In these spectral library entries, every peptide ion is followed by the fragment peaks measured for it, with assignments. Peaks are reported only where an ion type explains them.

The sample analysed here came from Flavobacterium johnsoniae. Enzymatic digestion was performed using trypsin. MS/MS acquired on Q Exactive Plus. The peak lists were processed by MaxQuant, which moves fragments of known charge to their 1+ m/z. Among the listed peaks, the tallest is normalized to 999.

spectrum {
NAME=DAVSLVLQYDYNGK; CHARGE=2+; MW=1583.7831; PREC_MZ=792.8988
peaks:
1) 129.10 / 190 = y1-18
2) 136.08 / 166 = Y immonium
3) 147.11 / 105 = y1
4) 159.08 / 171 = a2
5) 173.13 / 85 = internal SL-28
6) 185.16 / 76 = internal LV-28
7) 187.07 / 504 = b2
8) 187.11 / 76 = y2-17
9) 201.12 / 154 = internal SL
10) 204.13 / 121 = y2
11) 213.16 / 91 = internal LV
12) 242.15 / 84 = internal LQ
13) 282.18 / 94 = internal VSL-18
14) 286.14 / 211 = b3
15) 300.19 / 148 = internal VSL
16) 301.15 / 66 = y3-17
17) 318.18 / 157 = y3
18) 355.16 / 459 = b4-18
19) 373.17 / 189 = b4
20) 468.24 / 452 = b5-18
21) 481.24 / 297 = y4
22) 486.26 / 217 = b5
23) 585.33 / 110 = b6
24) 596.27 / 274 = y5
25) 759.33 / 524 = y6
26) 869.38 / 100 = y7-18
27) 870.36 / 249 = y7-17
28) 887.39 / 364 = y7
29) 1000.47 / 999 = y8
30) 1099.54 / 674 = y9
31) 1299.66 / 494 = y11
}
ID confidence: firm, 99%

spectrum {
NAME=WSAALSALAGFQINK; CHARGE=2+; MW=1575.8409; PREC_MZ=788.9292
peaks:
1) 159.09 / 444 = W immonium
2) 230.11 / 133 = internal SAA
3) 246.12 / 60 = a2
4) 256.11 / 139 = b2-18
5) 261.16 / 181 = y2
6) 274.12 / 136 = b2
7) 327.15 / 380 = b3-18
8) 333.16 / 79 = internal GFQ
9) 343.20 / 158 = internal SAAL
10) 345.16 / 194 = b3
11) 374.24 / 115 = y3
12) 388.20 / 71 = a4
13) 404.19 / 62 = internal AGFQ
14) 416.19 / 179 = b4
15) 485.27 / 70 = y4-17
16) 501.28 / 83 = a5
17) 502.30 / 136 = y4
18) 529.28 / 120 = b5
19) 649.37 / 90 = y5
20) 706.39 / 477 = y6
21) 777.43 / 498 = y7
22) 890.51 / 392 = y8
23) 961.55 / 371 = y9
24) 1048.58 / 999 = y10
25) 1161.66 / 410 = y11
26) 1232.70 / 229 = y12
27) 1303.74 / 218 = y13
28) 1390.77 / 157 = y14
}
ID confidence: firm, 99%

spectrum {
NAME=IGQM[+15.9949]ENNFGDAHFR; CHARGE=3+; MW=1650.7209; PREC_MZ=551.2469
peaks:
1) 120.08 / 921 = F immonium
2) 143.12 / 191 = a2
3) 175.12 / 322 = y1
4) 322.19 / 218 = y2
5) 459.25 / 158 = y3
6) 530.28 / 540 = y4
7) 645.31 / 222 = y5
8) 702.33 / 999 = y6
9) 803.34 / 93 = b7
10) 849.40 / 191 = y7
}
ID confidence: firm, 99%